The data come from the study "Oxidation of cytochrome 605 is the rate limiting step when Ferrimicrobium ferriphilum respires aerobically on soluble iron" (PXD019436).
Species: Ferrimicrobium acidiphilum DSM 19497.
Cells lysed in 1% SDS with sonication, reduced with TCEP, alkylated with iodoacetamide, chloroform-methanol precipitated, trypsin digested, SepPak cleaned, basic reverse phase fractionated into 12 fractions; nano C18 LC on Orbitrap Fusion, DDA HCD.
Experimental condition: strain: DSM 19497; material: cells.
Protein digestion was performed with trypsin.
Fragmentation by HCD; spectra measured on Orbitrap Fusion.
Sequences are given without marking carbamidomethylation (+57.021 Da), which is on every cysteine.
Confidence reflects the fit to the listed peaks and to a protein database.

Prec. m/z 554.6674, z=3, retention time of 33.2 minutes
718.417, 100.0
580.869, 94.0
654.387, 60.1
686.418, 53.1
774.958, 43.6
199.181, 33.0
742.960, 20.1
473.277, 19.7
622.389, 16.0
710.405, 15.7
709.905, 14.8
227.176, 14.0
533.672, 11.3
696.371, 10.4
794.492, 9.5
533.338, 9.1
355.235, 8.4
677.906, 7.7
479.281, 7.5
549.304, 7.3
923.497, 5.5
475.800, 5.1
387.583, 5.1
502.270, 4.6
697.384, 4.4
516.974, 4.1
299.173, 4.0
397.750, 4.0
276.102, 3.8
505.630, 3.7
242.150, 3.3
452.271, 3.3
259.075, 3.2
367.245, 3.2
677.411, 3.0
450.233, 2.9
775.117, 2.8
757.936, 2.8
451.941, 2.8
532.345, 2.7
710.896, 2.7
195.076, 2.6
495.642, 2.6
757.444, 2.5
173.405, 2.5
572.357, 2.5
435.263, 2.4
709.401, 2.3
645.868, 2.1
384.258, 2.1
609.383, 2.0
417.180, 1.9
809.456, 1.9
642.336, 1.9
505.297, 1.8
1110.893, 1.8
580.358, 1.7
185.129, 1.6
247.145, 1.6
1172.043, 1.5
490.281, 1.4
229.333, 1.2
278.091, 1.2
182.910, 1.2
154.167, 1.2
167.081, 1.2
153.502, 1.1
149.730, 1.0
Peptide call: ILQM[Oxidation]PLRPPVVNIR (prob. 0.99)
PTMs: oxidation on M4; Chemical formula: C75H132N22O18S; Monoisotopic mass: 1660.9811 Da; Error: -0.4 ppm; Intensity explained: 80%; Backbone bonds with an ion: 7 of 13; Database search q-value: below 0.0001; Protein: FtsX-like permease family protein (FEAC_14960, A0A0D8FUV1)
Peaks accounted for: {"y7": 794.492, "y7^2": 397.750, "y8^2": 475.800, "y9^2": 532.345, "y10^2": 580.869, "y11^2": 654.387, "y12^2": 718.417, "y12^3": 479.281, "y13^2": 774.958, "y13^3": 516.974, "b2": 227.176, "b3": 355.235, "b4": 502.270, "y10-NH3^2": 572.357, "y11-CH4SO^2": 622.389, "y11-NH3^2": 645.868, "y12-CH4SO^2": 686.418, "y12-NH3^2": 709.905, "y13-CH4SO^2": 742.960, "a2": 199.181, "parent-CH4SO^3": 533.338, "LQ internal": 242.150, "QM[Oxidation] internal": 276.102, "PLR internal": 367.245, "parent-CH4SO^3 iso1": 533.672, "y12-NH3^2 iso1": 710.405}